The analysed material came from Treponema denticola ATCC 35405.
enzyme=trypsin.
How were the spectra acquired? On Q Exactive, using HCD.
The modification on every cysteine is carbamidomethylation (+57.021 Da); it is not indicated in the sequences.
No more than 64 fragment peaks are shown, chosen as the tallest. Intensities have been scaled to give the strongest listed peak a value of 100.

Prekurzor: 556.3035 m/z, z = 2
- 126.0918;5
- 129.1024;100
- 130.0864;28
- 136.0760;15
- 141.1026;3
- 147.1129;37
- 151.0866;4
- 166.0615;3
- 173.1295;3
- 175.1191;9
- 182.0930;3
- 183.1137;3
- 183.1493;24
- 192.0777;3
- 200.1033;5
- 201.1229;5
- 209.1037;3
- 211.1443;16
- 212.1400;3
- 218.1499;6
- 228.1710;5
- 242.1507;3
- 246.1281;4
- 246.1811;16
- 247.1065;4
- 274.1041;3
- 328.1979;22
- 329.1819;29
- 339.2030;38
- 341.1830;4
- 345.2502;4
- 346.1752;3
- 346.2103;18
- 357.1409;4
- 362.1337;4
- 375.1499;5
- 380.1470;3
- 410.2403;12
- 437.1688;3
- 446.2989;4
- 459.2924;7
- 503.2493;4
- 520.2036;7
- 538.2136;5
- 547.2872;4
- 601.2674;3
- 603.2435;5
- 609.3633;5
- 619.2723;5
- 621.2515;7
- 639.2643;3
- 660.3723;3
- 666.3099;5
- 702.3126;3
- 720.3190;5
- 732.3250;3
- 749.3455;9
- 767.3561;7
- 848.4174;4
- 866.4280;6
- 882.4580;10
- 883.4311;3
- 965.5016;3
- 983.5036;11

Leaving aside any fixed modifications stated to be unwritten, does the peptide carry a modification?
No, nothing to report.

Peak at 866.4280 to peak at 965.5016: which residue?
The gap amounts to 99.0736; the matching residue is valine (V) at residue mass 99.0684.

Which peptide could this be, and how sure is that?
KTGTDYTVVK
Confidence: firm
Alternative assignments: nothing close

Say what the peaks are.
{"y1-H2O": 129.10, "y1": 147.11, "y1-NH3": 130.09, "y2": 246.18, "imm. Y": 136.08, "y9": 983.50, "y8": 882.46, "b7-H2O": 749.35, "b7": 767.36, "b8": 866.43, "b6": 666.31, "int TGTD": 375.15, "y5": 609.36, "y2-H2O": 228.17, "y4": 446.30, "int TDY-H2O": 362.13, "y3": 345.25, "b8-H2O": 848.42, "b5": 503.25, "b9": 965.50, "int GTD": 274.10, "int TDY": 380.15, "int GTDY": 437.17, "b2-H2O": 212.14}